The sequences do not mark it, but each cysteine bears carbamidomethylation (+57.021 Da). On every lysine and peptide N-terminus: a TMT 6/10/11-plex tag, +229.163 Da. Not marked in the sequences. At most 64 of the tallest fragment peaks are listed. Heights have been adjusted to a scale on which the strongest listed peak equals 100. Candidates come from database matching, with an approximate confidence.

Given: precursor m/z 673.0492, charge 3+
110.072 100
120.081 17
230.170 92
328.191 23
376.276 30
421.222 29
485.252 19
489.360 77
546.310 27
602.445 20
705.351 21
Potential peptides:
* TGGTHTGQGLEFILK | 0.90
Mods: only the fixed ones
Chemical formula: C85[13C]8H151N21[15N]2O26
Calculated monoisotopic mass: 2016.1410 Da
Share of listed intensity explained: 90%
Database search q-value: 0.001
Species: Danio rerio
Order taken from the database: T1-T4, H5-G7, G9-F12
Peaks accounted for:
376.276 → y1
489.360 → y2
602.445 → y3
546.310 → b4
421.222 → b7++
485.252 → b8++
110.072 → Imm-H
120.081 → Imm-F
230.170 → tag ion

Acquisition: The analysed material came from Danio rerio. The sample: material: testis; time: 21 days exposure. Protease used: trypsin. The experiment used Q Exactive as its mass spectrometer.